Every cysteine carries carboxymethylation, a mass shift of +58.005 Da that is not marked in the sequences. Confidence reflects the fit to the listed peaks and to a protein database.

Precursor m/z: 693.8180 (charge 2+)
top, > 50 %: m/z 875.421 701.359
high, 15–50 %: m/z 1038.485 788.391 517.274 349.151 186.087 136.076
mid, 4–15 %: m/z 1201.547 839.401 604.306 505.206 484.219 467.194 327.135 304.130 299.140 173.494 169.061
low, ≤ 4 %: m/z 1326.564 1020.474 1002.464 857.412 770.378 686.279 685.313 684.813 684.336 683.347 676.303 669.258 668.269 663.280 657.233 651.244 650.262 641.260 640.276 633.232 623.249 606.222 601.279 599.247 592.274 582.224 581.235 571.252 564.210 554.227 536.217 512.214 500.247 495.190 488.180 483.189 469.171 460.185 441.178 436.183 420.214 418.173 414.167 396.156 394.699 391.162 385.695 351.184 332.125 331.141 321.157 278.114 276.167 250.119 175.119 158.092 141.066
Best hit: ANYYSSPSPGSTR
Estimated confidence: 0.99
Modified residues: none
Chemical formula: C59H87N17O22
Monoisotopic mass: 1385.6212 Da
Share of listed intensity explained: 85%
Backbone bonds with an ion: 9 of 12
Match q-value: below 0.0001
Neutral mass: 1385.621 Da
Residues whose order the peaks leave open: A1-N2, P9-S11
What each peak is: 875.421 is y9, 701.359 is y7, 1038.485 is y10, 788.391 is y8, 349.151 is b3, 186.087 is b2, 136.076 is immonium Y, 517.274 is y5, 299.140 is internal YY-CO, 1201.547 is y11, 169.061 is b2-NH3, 484.219 is a4, 327.135 is internal YY, 604.306 is y6, 512.214 is b4, 857.412 is y9-H2O, 668.269 is b6-H2O, 592.274 is y11-H2O^2, 441.178 is internal NYY, 321.157 is a3, 599.247 is b5, 1020.474 is y10-H2O, 250.119 is internal NY-CO, 582.224 is b5-NH3, 414.167 is internal YYS, 396.156 is internal YYS-H2O, 332.125 is b3-NH3, 685.313 is p-H2O^2 isotope, 686.279 is b6, 495.190 is b4-NH3, 669.258 is b6-NH3, 500.247 is y5-NH3, 278.114 is internal NY, 175.119 is y1, 684.336 is y7-NH3, 351.184 is y7^2, 683.347 is y7-H2O, 684.813 is p-H2O^2, 581.235 is b5-H2O, 770.378 is y8-H2O, 331.141 is b3-H2O, 601.279 is y11^2, 276.167 is y2, 158.092 is a2, 394.699 is y8^2, 385.695 is y8-H2O^2, 571.252 is a5

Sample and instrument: The sample was obtained from Sus scrofa. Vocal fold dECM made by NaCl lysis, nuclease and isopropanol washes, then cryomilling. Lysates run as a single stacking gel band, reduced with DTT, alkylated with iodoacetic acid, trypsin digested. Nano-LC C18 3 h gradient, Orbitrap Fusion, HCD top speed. The sample: material: vocal fold; treatment: decellularized. Enzymatic digestion was performed using trypsin. MS/MS acquired on Orbitrap Fusion.